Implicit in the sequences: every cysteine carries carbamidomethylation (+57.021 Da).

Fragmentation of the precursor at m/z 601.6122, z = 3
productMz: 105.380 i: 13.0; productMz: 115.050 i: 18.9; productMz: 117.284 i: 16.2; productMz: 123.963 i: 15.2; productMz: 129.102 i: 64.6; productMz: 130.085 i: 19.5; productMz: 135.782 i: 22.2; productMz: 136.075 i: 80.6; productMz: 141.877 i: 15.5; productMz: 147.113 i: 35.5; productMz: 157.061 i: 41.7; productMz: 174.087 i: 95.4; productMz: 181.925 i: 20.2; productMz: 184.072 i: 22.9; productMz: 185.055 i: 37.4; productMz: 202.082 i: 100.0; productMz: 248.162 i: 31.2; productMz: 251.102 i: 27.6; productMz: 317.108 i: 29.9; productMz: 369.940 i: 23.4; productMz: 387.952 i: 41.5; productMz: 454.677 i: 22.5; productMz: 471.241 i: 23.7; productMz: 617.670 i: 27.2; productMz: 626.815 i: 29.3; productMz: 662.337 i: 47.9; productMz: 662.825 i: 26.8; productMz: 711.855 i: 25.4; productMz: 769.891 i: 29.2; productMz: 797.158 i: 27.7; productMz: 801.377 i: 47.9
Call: NSDYASATREEIM[Oxidation]ATK, high
Modifications: oxidation on M13
Formula: C73H119N21O30S
Calculated monoisotopic mass: 1801.8152 Da
Precursor mass error: -0.3 ppm
Matched intensity: 59%
Bonds covered: 6 of 15
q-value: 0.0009
Precursor neutral mass: 1801.815 Da
Order taken from the database: N1-S2, S6-A14
Peaks accounted for:
202.082  b2+
174.087  a2+
136.075  imm(Y)
129.102  y1-H2O+
662.337  y12++
801.377  y14++
185.055  b2-NH3+
147.113  y1+
248.162  y2+
317.108  b3+
626.815  y11++
184.072  b2-H2O+
130.085  y1-NH3+

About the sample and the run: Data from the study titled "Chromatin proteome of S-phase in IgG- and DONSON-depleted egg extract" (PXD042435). Sampled organism(s): Xenopus laevis. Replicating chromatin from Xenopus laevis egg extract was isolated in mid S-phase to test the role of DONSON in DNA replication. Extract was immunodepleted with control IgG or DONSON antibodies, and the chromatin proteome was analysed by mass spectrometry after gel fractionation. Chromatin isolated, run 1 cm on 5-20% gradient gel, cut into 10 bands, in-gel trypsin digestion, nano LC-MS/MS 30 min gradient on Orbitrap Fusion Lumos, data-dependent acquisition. Digestion of the proteins employed trypsin. Instrument: Orbitrap Fusion Lumos.